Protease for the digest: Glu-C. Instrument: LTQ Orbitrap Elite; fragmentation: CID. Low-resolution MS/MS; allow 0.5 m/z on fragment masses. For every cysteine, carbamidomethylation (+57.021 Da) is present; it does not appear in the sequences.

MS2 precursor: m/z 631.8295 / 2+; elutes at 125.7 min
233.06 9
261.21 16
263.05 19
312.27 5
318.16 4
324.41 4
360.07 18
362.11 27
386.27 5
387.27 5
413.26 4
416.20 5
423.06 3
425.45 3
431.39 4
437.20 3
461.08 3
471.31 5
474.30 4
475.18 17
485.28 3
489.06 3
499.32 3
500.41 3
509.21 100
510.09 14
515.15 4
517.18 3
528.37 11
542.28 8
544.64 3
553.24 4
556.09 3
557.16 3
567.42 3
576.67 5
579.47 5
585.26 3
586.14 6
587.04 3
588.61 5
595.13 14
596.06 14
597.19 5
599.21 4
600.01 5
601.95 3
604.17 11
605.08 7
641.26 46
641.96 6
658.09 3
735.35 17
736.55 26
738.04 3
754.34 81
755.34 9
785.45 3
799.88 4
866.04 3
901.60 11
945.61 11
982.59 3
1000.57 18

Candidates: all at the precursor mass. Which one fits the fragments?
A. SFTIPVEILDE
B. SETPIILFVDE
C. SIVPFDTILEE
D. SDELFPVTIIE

Option B. Matches among the b and y ions: 3 for A, 11 for B, 3 for C and 2 for D.

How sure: firm
Peak assignments:
263.05 → y2
362.11 → y3
509.21 → y4
735.35 → y6
945.61 → y8
318.16 → b3
528.37 → b5
641.26 → b6
754.34 → b7
901.60 → b8
1000.57 → b9
604.17 → y5-H2O
736.55 → b7-H2O
982.59 → b9-H2O
510.09 → y4 isotope
755.34 → b7 isotope